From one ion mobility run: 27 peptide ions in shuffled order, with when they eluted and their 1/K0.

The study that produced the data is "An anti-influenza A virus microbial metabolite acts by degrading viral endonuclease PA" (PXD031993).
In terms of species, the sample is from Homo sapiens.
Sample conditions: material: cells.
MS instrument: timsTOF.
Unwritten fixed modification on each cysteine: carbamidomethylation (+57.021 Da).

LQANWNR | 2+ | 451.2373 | 16.2 min | 0.800
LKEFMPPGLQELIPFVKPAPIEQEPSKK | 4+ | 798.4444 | 77.9 min | 1.057
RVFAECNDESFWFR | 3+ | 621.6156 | 54.7 min | 0.849
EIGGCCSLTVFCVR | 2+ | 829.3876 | 57.8 min | 1.072
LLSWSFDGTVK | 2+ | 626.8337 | 61.8 min | 0.935
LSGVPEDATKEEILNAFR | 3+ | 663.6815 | 58.9 min | 0.946
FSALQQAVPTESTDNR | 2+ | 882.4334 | 35.8 min | 1.081
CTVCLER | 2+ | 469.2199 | 15.2 min | 0.804
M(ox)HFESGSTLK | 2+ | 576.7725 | 8.8 min | 0.910
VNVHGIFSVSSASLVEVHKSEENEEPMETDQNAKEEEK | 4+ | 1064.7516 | 45.9 min | 1.164
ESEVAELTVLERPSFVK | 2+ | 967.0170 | 59.8 min | 1.221
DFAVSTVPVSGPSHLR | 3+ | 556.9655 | 43.1 min | 0.860
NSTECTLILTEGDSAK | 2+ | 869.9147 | 37.8 min | 1.121
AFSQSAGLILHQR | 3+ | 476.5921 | 34.2 min | 0.800
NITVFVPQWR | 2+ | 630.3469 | 66.0 min | 0.914
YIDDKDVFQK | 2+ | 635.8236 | 23.7 min | 0.956
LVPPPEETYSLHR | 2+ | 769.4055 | 31.5 min | 1.037
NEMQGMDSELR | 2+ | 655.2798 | 25.6 min | 0.941
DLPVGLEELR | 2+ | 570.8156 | 59.1 min | 0.904
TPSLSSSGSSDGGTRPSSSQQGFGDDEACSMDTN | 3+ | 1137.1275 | 31.3 min | 1.064
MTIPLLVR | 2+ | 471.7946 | 64.6 min | 0.831
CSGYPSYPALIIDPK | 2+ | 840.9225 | 61.6 min | 1.084
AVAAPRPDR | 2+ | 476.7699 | 7.3 min | 0.835
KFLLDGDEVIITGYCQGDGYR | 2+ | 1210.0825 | 63.6 min | 1.289
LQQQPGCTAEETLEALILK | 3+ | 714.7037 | 82.2 min | 0.966
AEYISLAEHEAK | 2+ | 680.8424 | 26.8 min | 1.021
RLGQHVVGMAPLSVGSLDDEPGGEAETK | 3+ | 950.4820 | 46.0 min | 1.044